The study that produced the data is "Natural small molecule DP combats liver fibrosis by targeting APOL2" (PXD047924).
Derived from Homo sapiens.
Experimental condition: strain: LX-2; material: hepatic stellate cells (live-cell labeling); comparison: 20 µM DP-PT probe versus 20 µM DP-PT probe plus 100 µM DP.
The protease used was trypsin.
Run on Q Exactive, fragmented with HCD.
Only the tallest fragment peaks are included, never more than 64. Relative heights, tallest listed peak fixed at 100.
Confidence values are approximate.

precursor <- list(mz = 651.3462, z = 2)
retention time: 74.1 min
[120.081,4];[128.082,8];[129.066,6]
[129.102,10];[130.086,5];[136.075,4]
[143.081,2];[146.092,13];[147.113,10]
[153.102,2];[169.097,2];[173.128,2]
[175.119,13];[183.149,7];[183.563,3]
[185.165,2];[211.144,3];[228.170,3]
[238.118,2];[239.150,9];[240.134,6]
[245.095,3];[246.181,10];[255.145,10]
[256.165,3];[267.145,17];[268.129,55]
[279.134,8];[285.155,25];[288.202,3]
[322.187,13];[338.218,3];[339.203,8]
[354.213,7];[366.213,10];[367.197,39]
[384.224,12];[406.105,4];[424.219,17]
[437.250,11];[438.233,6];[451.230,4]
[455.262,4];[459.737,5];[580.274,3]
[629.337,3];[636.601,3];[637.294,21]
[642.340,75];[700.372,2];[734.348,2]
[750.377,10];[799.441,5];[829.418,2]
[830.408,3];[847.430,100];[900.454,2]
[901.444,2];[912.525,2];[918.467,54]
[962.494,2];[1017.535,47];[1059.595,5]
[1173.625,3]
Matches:
  QK[Formyl]VAPLGEEFR	probable, 90%
PTMs: formylation on K2 | Calculated monoisotopic mass: 1300.6776 Da | Precursor mass error: +0.2 ppm | Bonds covered: 10 of 10 | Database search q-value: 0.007 | Organism: Bos taurus | Observed mass: 1300.678 Da
Peak identities:
[120.081,4] imm. F;[128.082,8] n/a;[129.066,6] n/a
[129.102,10] n/a;[130.086,5] n/a;[136.075,4] n/a
[143.081,2] n/a;[146.092,13] n/a;[147.113,10] n/a
[153.102,2] n/a;[169.097,2] int(AP);[173.128,2] n/a
[175.119,13] y1;[183.149,7] int(PL-CO);[183.563,3] n/a
[185.165,2] n/a;[211.144,3] int(PL);[228.170,3] int(K[Formyl]V-CO)
[238.118,2] n/a;[239.150,9] n/a;[240.134,6] n/a
[245.095,3] n/a;[246.181,10] n/a;[255.145,10] n/a
[256.165,3] int(K[Formyl]V);[267.145,17] b2-H2O;[268.129,55] b2-NH3
[279.134,8] n/a;[285.155,25] b2;[288.202,3] n/a
[322.187,13] y2;[338.218,3] n/a;[339.203,8] int(APLG)
[354.213,7] n/a;[366.213,10] b3-H2O;[367.197,39] b3-NH3
[384.224,12] b3;[406.105,4] n/a;[424.219,17] y7++
[437.250,11] b4-H2O;[438.233,6] b4-NH3;[451.230,4] y3
[455.262,4] b4;[459.737,5] y8++;[580.274,3] y4
[629.337,3] n/a;[636.601,3] n/a;[637.294,21] y5
[642.340,75] precursor-H2O++;[700.372,2] n/a;[734.348,2] n/a
[750.377,10] y6;[799.441,5] n/a;[829.418,2] y7-H2O
[830.408,3] y7-NH3;[847.430,100] y7;[900.454,2] y8-H2O
[901.444,2] y8-NH3;[912.525,2] n/a;[918.467,54] y8
[962.494,2] b9-H2O;[1017.535,47] y9;[1059.595,5] n/a
[1173.625,3] y10